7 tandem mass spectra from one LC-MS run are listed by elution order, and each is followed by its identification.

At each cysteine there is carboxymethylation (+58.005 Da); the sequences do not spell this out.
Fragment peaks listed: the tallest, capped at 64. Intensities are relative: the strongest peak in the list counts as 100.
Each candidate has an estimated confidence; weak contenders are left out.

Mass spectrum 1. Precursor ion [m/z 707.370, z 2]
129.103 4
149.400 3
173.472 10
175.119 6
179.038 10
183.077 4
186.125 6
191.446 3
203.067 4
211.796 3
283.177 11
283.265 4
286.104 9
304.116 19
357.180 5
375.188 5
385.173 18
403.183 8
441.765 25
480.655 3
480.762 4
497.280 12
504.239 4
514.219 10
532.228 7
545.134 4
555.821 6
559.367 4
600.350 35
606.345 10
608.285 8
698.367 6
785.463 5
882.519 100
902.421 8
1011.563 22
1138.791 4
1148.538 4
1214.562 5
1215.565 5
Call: SDTVEPGKPGVATR (99%)
Fragment annotation:
129.103 4 n/a
149.400 3 n/a
173.472 10 n/a
175.119 6 y1
179.038 10 n/a
183.077 4 n/a
186.125 6 int(GK)
191.446 3 n/a
203.067 4 b2
211.796 3 n/a
283.177 11 int(PGK)
283.265 4 n/a
286.104 9 b3-H2O
304.116 19 b3
357.180 5 n/a
375.188 5 a4
385.173 18 b4-H2O
403.183 8 b4
441.765 25 y9²⁺
480.655 3 n/a
480.762 4 n/a
497.280 12 y10-H2O²⁺
504.239 4 n/a
514.219 10 b5-H2O
532.228 7 b5
545.134 4 n/a
555.821 6 y11²⁺
559.367 4 n/a
600.350 35 y6
606.345 10 y12²⁺
608.285 8 n/a
698.367 6 prec-H2O²⁺
785.463 5 y8
882.519 100 y9
902.421 8 n/a
1011.563 22 y10
1138.791 4 n/a
1148.538 4 n/a
1214.562 5 n/a
1215.565 5 n/a

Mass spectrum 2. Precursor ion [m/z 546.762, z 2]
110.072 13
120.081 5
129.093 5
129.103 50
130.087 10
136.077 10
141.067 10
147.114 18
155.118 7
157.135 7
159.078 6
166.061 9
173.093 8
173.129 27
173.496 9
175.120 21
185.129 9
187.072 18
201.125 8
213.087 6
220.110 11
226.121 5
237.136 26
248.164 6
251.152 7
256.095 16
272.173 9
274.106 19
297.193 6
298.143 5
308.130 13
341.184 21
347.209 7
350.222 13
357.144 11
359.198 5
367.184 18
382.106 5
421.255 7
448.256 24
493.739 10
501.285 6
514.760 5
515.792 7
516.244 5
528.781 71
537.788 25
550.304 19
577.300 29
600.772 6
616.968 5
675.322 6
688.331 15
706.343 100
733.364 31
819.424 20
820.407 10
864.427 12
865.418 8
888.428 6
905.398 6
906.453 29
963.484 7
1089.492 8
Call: ADSIEETATR (99%)
Fragment annotation:
110.072 13 n/a
120.081 5 n/a
129.093 5 n/a
129.103 50 n/a
130.087 10 n/a
136.077 10 n/a
141.067 10 n/a
147.114 18 n/a
155.118 7 n/a
157.135 7 n/a
159.078 6 a2
166.061 9 n/a
173.093 8 n/a
173.129 27 n/a
173.496 9 n/a
175.120 21 y1
185.129 9 n/a
187.072 18 b2
201.125 8 n/a
213.087 6 n/a
220.110 11 n/a
226.121 5 n/a
237.136 26 n/a
248.164 6 n/a
251.152 7 n/a
256.095 16 b3-H2O
272.173 9 n/a
274.106 19 b3
297.193 6 n/a
298.143 5 n/a
308.130 13 n/a
341.184 21 n/a
347.209 7 y3
350.222 13 n/a
357.144 11 n/a
359.198 5 n/a
367.184 18 n/a
382.106 5 n/a
421.255 7 n/a
448.256 24 y4
493.739 10 n/a
501.285 6 n/a
514.760 5 n/a
515.792 7 n/a
516.244 5 b5
528.781 71 n/a
537.788 25 n/a
550.304 19 n/a
577.300 29 y5
600.772 6 n/a
616.968 5 n/a
675.322 6 n/a
688.331 15 y6-H2O
706.343 100 y6
733.364 31 n/a
819.424 20 y7
820.407 10 n/a
864.427 12 n/a
865.418 8 n/a
888.428 6 n/a
905.398 6 n/a
906.453 29 y8
963.484 7 n/a
1089.492 8 n/a
Likely also present: VHLAEPSGDPAKECK, 3+, precursor 546.93. Ions: 147.114 = y1, 237.136 = b2, 308.130 = y2, 350.222 = b3, 550.304 = b5, 733.364 = y6, 1089.492 = y10

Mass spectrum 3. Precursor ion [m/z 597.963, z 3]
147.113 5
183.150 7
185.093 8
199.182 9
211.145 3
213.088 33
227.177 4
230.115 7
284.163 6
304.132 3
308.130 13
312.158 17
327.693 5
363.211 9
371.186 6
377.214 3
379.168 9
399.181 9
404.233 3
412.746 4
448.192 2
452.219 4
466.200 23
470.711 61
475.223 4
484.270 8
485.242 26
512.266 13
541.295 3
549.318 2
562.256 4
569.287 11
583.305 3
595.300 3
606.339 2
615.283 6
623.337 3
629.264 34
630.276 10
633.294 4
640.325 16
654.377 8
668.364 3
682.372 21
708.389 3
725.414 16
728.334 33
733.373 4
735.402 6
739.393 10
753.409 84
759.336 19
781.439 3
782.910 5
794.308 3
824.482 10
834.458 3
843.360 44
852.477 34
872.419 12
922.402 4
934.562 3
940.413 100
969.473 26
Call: GFGHIGIAVPDVYSACK (99%)
Fragment annotation:
147.113 5 y1
183.150 7 n/a
185.093 8 int(PD-CO)
199.182 9 n/a
211.145 3 n/a
213.088 33 int(PD)
227.177 4 n/a
230.115 7 n/a
284.163 6 n/a
304.132 3 n/a
308.130 13 y2
312.158 17 int(VPD)
327.693 5 n/a
363.211 9 n/a
371.186 6 a4
377.214 3 n/a
379.168 9 y3
399.181 9 b4
404.233 3 n/a
412.746 4 n/a
448.192 2 y4-H2O
452.219 4 n/a
466.200 23 y4
470.711 61 y8²⁺
475.223 4 int(PDVY)
484.270 8 a5
485.242 26 n/a
512.266 13 b5
541.295 3 a6
549.318 2 n/a
562.256 4 int(PDVYS)
569.287 11 b6
583.305 3 n/a
595.300 3 n/a
606.339 2 n/a
615.283 6 n/a
623.337 3 n/a
629.264 34 y5
630.276 10 n/a
633.294 4 int(PDVYSA)
640.325 16 n/a
654.377 8 a7
668.364 3 n/a
682.372 21 b7
708.389 3 n/a
725.414 16 a8
728.334 33 y6
733.373 4 n/a
735.402 6 b8-H2O
739.393 10 n/a
753.409 84 b8
759.336 19 n/a
781.439 3 n/a
782.910 5 n/a
794.308 3 n/a
824.482 10 a9
834.458 3 n/a
843.360 44 y7
852.477 34 b9
872.419 12 n/a
922.402 4 y8-H2O
934.562 3 n/a
940.413 100 y8
969.473 26 n/a

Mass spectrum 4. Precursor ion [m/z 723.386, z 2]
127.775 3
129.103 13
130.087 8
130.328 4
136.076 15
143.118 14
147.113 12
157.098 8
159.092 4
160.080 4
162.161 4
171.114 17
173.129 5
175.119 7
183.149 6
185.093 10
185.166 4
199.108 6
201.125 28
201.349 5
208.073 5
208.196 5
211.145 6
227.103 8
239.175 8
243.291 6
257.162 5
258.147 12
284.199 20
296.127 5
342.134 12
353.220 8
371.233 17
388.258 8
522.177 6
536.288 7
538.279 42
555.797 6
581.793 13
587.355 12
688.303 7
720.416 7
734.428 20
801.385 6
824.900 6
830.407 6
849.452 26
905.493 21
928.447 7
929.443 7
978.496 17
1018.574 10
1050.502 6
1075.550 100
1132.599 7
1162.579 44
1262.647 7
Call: GLISPEDFAQLQK (99%)
Fragment annotation:
127.775 3 n/a
129.103 13 y1-H2O
130.087 8 y1-NH3
130.328 4 n/a
136.076 15 n/a
143.118 14 a2
147.113 12 y1
157.098 8 int(SP-CO)
159.092 4 n/a
160.080 4 n/a
162.161 4 n/a
171.114 17 b2
173.129 5 int(IS-CO)
175.119 7 n/a
183.149 6 n/a
185.093 10 int(SP)
185.166 4 n/a
199.108 6 int(PE-CO)
201.125 28 int(IS)
201.349 5 n/a
208.073 5 n/a
208.196 5 n/a
211.145 6 n/a
227.103 8 int(PE)
239.175 8 n/a
243.291 6 n/a
257.162 5 y2-H2O
258.147 12 y2-NH3
284.199 20 b3
296.127 5 n/a
342.134 12 int(PED)
353.220 8 b4-H2O
371.233 17 b4
388.258 8 y3
522.177 6 n/a
536.288 7 n/a
538.279 42 y9²⁺
555.797 6 n/a
581.793 13 y10²⁺
587.355 12 y5
688.303 7 int(PEDFAQ)
720.416 7 n/a
734.428 20 y6
801.385 6 n/a
824.900 6 n/a
830.407 6 n/a
849.452 26 y7
905.493 21 n/a
928.447 7 n/a
929.443 7 n/a
978.496 17 y8
1018.574 10 n/a
1050.502 6 n/a
1075.550 100 y9
1132.599 7 n/a
1162.579 44 y10
1262.647 7 n/a

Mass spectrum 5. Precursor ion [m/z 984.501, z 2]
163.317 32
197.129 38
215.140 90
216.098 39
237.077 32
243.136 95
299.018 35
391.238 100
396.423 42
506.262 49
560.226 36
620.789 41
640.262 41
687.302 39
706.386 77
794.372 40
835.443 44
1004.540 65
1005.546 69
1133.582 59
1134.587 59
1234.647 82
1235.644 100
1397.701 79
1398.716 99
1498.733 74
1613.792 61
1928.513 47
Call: EIINTYTEAVQTVDPFK (99%)
Fragment annotation:
163.317 32 n/a
197.129 38 n/a
215.140 90 a2
216.098 39 int(NT)
237.077 32 n/a
243.136 95 b2
299.018 35 n/a
391.238 100 y3
396.423 42 n/a
506.262 49 y4
560.226 36 n/a
620.789 41 n/a
640.262 41 n/a
687.302 39 n/a
706.386 77 y6
794.372 40 n/a
835.443 44 n/a
1004.540 65 y9
1005.546 69 y9 iso1
1133.582 59 y10
1134.587 59 b10
1234.647 82 y11
1235.644 100 y11 iso1
1397.701 79 y12
1398.716 99 y12 iso1
1498.733 74 y13
1613.792 61 n/a
1928.513 47 n/a

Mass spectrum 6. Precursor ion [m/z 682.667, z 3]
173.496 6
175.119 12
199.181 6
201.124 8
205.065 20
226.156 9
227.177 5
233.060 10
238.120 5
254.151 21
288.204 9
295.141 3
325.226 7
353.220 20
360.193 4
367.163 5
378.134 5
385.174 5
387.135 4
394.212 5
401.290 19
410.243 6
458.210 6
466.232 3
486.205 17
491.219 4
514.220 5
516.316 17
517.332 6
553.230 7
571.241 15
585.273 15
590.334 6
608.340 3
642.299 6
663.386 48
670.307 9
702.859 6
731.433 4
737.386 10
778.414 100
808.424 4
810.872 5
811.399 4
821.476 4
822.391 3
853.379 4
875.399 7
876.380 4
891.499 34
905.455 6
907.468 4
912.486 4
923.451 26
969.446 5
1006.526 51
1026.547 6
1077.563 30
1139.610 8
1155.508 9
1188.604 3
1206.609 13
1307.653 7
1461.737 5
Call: CAPGVVGPTEADIDFDIIR (99%)
Fragment annotation:
173.496 6 n/a
175.119 12 y1
199.181 6 int(II-CO)
201.124 8 n/a
205.065 20 a2
226.156 9 n/a
227.177 5 int(II)
233.060 10 b2
238.120 5 n/a
254.151 21 int(PGV)
288.204 9 y2
295.141 3 n/a
325.226 7 n/a
353.220 20 int(PGVV)
360.193 4 n/a
367.163 5 n/a
378.134 5 int(DFD)
385.174 5 int(GPTE)
387.135 4 b4
394.212 5 n/a
401.290 19 y3
410.243 6 int(PGVVG)
458.210 6 a5
466.232 3 n/a
486.205 17 b5
491.219 4 int(DIDF)
514.220 5 int(PTEAD)
516.316 17 y4
517.332 6 n/a
553.230 7 n/a
571.241 15 n/a
585.273 15 b6
590.334 6 n/a
608.340 3 n/a
642.299 6 b7
663.386 48 y5
670.307 9 n/a
702.859 6 y12²⁺
731.433 4 n/a
737.386 10 n/a
778.414 100 y6
808.424 4 n/a
810.872 5 n/a
811.399 4 n/a
821.476 4 n/a
822.391 3 b9-H2O
853.379 4 n/a
875.399 7 n/a
876.380 4 n/a
891.499 34 y7
905.455 6 n/a
907.468 4 y17²⁺
912.486 4 n/a
923.451 26 n/a
969.446 5 b10
1006.526 51 y8
1026.547 6 n/a
1077.563 30 y9
1139.610 8 n/a
1155.508 9 b12
1188.604 3 y10-H2O
1206.609 13 y10
1307.653 7 y11
1461.737 5 y13

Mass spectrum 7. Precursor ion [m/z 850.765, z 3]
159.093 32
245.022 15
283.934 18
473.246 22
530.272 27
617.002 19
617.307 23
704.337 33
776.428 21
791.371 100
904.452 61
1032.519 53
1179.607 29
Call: LLTASELTLDQWFQLSSSGPNSR (90%)
Fragment annotation:
159.093 32 W immonium
245.022 15 n/a
283.934 18 n/a
473.246 22 y4
530.272 27 y5
617.002 19 n/a
617.307 23 y6
704.337 33 y7
776.428 21 n/a
791.371 100 y8
904.452 61 y9
1032.519 53 y10
1179.607 29 y11

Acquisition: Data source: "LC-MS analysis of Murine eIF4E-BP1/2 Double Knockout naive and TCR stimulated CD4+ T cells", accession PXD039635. Sample source (organism): Mus musculus. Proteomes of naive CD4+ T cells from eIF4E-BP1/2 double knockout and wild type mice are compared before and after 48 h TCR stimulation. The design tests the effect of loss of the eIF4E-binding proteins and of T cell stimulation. Conditions of this sample: material: CD4+ T cells. Peptides were produced with trypsin as the protease. Instrument = Orbitrap Fusion.